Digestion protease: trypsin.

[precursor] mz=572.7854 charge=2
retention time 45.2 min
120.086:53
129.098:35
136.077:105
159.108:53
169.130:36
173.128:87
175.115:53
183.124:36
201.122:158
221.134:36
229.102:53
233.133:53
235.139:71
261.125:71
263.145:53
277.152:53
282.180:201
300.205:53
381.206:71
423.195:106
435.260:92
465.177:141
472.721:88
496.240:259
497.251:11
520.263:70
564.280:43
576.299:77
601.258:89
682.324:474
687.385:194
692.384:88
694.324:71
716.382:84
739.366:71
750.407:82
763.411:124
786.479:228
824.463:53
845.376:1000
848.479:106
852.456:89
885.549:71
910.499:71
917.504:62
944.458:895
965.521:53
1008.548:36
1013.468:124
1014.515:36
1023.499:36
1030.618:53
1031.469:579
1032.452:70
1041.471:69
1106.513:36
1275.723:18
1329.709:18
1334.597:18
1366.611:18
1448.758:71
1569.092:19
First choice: LSVYWDYAK [high]
Modified residues: none; Error: -3.3 ppm; Observed mass: 1143.556 Da
Annotation: 129.10 y1-H2O, 136.08 imm. Y, 173.13 a2, 201.12 b2, 282.18 b3-H2O, 381.21 y3, 423.20 y6++, 465.18 internal YWD, 472.72 y7++, 496.24 y4, 497.25 y4 iso1, 564.28 parent-NH3++, 682.32 y5, 845.38 y6, 944.46 y7, 1013.47 y8-H2O, 1031.47 y8